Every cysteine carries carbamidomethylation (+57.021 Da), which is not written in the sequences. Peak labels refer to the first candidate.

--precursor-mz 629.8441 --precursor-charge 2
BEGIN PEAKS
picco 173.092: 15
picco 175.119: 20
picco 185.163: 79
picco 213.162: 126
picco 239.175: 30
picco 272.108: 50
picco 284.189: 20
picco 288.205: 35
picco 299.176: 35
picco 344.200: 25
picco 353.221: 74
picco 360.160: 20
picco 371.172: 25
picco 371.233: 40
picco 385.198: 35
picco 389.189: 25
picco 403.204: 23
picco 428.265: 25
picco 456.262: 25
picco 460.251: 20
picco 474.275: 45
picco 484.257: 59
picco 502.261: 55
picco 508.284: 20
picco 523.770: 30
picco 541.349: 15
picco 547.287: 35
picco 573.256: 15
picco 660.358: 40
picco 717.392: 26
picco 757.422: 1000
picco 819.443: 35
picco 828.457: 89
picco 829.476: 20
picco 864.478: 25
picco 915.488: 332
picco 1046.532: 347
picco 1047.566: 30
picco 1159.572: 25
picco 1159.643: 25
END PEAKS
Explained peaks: y1 = 175.119 | a2 = 185.163 | b2 = 213.162 | y2 = 288.205 | b3 = 344.200 | int LMSA = 403.204 | y4 = 460.251 | b5-H2O = 484.257 | y10^2 = 523.770 | y5 = 547.287 | y7 = 757.422 | y8 = 828.457 | y9 = 915.488 | y10 = 1046.532
Potential peptides:
  VLMSAPLSGDLR, probability 0.99
Modifications: none | Calculated monoisotopic mass: 1257.6751 Da | Backbone bonds with an ion: 8 of 11 | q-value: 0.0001 | Precursor neutral mass: 1257.674 Da | Stretches of unproven order: V1-L2, P6-L7, G9-D10

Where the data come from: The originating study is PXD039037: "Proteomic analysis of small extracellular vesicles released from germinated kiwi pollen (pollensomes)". The origin of the sample is Actinidia chinensis. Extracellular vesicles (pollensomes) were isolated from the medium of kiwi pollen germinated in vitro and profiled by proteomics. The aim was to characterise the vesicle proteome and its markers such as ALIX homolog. EVs pelleted by ultracentrifugation (100000 g) from germination medium, lysed in RIPA, S-trap trypsin digestion, RP-HPLC (C18 microflow) on TripleTOF 6600+, data-dependent acquisition (Top 30). Experimental condition: material: extracellular vesicles from pollen; treatment: germinated pollen; medium: germination medium (10% sucrose, boric acid, calcium nitrate). The enzyme used for digestion was trypsin. Data acquired on TripleTOF 6600.